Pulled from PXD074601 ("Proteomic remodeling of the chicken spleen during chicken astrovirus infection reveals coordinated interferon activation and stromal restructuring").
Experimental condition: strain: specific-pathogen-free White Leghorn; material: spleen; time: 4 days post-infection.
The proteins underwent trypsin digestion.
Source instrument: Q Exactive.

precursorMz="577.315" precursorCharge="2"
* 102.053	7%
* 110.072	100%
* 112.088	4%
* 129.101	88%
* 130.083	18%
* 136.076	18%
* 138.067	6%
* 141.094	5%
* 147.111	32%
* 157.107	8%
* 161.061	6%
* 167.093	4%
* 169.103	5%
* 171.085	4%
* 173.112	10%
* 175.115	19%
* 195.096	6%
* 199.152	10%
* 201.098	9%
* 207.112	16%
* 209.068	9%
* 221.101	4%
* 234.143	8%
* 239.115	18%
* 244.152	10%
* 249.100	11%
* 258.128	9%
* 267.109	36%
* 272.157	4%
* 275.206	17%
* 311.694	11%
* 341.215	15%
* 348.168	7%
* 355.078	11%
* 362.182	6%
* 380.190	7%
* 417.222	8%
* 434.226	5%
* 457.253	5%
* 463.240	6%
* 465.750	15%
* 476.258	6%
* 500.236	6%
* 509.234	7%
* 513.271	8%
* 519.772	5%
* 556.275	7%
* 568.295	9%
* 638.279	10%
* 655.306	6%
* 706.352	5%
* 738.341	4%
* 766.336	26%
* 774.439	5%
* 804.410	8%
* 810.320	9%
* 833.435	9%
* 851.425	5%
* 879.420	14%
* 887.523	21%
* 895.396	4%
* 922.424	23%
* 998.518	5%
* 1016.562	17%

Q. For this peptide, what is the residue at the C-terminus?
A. K, that is, lysine.

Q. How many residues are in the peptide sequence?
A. 9 residues.

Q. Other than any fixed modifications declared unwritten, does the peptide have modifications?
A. No modification to report.

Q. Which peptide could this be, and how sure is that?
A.
1. HELEEQIKK - confident

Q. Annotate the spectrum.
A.
| m/z | ion |
|---|---|
| 147.11 | y1 +K |
| 275.21 | y2 +K |
| 774.44 | y6 |
| 887.52 | y7 +L |
| 1016.56 | y8 +E |
| 267.11 | b2 +HE |
| 380.19 | b3 +L |
| 509.23 | b4 +E |
| 638.28 | b5 +E |
| 766.34 | b6 +Q |
| 879.42 | b7 +I |
| 129.10 | y1-H2O |
| 249.10 | b2-H2O |
| 362.18 | b3-H2O |
| 239.12 | a2 |
| 738.34 | a6 |
| 851.43 | a7 |
| 500.24 | internal LEEQ |
| 110.07 | imm(H) |

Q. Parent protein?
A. Transport and Golgi organization protein 1 homolog (MIA3, A0A8V0YZN6), residues 1567 to 1575.

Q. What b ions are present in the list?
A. b2, b3, b4, b5, b6 and b7.

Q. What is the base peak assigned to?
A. Ion: imm(H). m/z: 110.072. Corresponds to the immonium ion of histidine.